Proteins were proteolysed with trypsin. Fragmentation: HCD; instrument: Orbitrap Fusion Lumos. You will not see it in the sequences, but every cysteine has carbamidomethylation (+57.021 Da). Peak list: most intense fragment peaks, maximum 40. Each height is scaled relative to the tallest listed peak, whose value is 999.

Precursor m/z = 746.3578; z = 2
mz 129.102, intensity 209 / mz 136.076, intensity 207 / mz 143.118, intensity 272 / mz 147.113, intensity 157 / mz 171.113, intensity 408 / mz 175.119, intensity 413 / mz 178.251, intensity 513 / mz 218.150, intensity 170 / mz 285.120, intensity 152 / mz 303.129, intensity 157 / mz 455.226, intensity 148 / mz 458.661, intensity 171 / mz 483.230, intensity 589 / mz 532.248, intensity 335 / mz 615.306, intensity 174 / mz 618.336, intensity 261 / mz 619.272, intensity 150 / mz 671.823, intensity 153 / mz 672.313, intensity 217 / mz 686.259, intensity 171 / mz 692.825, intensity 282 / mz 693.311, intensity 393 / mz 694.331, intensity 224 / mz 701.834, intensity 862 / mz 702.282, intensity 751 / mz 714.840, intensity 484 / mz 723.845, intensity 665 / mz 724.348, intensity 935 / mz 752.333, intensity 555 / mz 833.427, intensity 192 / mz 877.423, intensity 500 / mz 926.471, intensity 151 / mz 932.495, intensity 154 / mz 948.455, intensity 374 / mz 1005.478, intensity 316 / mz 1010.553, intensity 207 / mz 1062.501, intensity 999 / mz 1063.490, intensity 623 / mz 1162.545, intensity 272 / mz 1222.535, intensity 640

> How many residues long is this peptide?
It contains 16 residues.

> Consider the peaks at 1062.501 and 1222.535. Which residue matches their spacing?
Observed 160.034, residue mass 160.031, matched to cysteine (C) with carbamidomethylation.

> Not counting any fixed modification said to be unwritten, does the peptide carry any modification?
None to report.

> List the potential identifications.
VAVCGGAGSDVMAAAR
Posterior probability: 0.99

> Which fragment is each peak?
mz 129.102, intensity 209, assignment unknown / mz 136.076, intensity 207, assignment unknown / mz 143.118, intensity 272, assignment a2 / mz 147.113, intensity 157, assignment unknown / mz 171.113, intensity 408, assignment b2 / mz 175.119, intensity 413, assignment y1 / mz 178.251, intensity 513, assignment unknown / mz 218.150, intensity 170, assignment unknown / mz 285.120, intensity 152, assignment unknown / mz 303.129, intensity 157, assignment unknown / mz 455.226, intensity 148, assignment unknown / mz 458.661, intensity 171, assignment unknown / mz 483.230, intensity 589, assignment unknown / mz 532.248, intensity 335, assignment unknown / mz 615.306, intensity 174, assignment unknown / mz 618.336, intensity 261, assignment y6 / mz 619.272, intensity 150, assignment unknown / mz 671.823, intensity 153, assignment unknown / mz 672.313, intensity 217, assignment b8 / mz 686.259, intensity 171, assignment unknown / mz 692.825, intensity 282, assignment unknown / mz 693.311, intensity 393, assignment unknown / mz 694.331, intensity 224, assignment unknown / mz 701.834, intensity 862, assignment unknown / mz 702.282, intensity 751, assignment unknown / mz 714.840, intensity 484, assignment unknown / mz 723.845, intensity 665, assignment unknown / mz 724.348, intensity 935, assignment unknown / mz 752.333, intensity 555, assignment unknown / mz 833.427, intensity 192, assignment unknown / mz 877.423, intensity 500, assignment y9 / mz 926.471, intensity 151, assignment unknown / mz 932.495, intensity 154, assignment unknown / mz 948.455, intensity 374, assignment y10 / mz 1005.478, intensity 316, assignment y11 / mz 1010.553, intensity 207, assignment unknown / mz 1062.501, intensity 999, assignment y12 / mz 1063.490, intensity 623, assignment unknown / mz 1162.545, intensity 272, assignment unknown / mz 1222.535, intensity 640, assignment y13